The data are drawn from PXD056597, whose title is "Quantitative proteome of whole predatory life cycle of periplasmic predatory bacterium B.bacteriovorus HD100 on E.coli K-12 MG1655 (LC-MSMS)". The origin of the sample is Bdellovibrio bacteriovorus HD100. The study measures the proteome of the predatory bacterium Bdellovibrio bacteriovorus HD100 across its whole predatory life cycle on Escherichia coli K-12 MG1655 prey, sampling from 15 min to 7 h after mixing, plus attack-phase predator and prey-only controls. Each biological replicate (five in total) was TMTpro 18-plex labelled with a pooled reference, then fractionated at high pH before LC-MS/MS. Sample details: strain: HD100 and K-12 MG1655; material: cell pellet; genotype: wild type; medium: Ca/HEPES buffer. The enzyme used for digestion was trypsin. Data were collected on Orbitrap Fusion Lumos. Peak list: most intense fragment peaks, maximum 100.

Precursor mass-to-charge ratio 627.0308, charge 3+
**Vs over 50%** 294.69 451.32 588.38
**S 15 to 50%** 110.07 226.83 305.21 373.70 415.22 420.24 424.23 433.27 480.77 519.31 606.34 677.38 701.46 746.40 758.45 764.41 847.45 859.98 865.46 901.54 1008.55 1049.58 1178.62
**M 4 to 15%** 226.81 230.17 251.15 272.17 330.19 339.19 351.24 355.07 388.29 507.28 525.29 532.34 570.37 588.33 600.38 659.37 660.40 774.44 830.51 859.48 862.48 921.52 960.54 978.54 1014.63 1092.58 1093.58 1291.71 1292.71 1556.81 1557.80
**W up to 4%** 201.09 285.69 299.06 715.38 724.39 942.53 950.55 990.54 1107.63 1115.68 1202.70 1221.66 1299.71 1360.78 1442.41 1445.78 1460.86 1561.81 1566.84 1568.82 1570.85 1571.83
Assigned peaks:
m/z 451.32: y1+
m/z 588.38: y2+
m/z 294.69: y2++
m/z 701.46: y3+
m/z 351.24: y3++
m/z 830.51: y4+
m/z 901.54: y5+
m/z 1014.63: y6+
m/z 1115.68: y7+
m/z 1202.70: y8+
m/z 1360.78: y10+
m/z 420.24: b1+
m/z 519.31: b2+
m/z 606.34: b3+
m/z 677.38: b4+
m/z 764.41: b5+
m/z 865.46: b6+
m/z 978.54: b7+
m/z 1049.58: b8+
m/z 1178.62: b9+
m/z 1291.71: b10+
m/z 570.37: y2-H2O+
m/z 588.33: b3-H2O+
m/z 659.37: b4-H2O+
m/z 746.40: b5-H2O+
m/z 847.45: b6-H2O+
m/z 960.54: b7-H2O+
m/z 950.55: a7+
m/z 201.09: int AE
m/z 251.15: int LH
m/z 415.22: int TLAE
m/z 110.07: imm. H
m/z 305.21: cleaved tag
m/z 1292.71: b10+ iso1
Hits:
- (tmtpro)-DVSASTLAELHK(tmtpro) (99%)
PTMs: a TMTpro tag on the N-terminus and a TMTpro tag on K12
Theoretical neutral mass: 1878.0708 Da
Error: -0.1 ppm
Matched intensity: 67%
Cleavages seen: 11 of 11
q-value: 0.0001
Protein match: Geranyltranstransferase (yqiD, Q6MR95)
Protein positions: 258-269
Taxon: Bdellovibrio bacteriovorus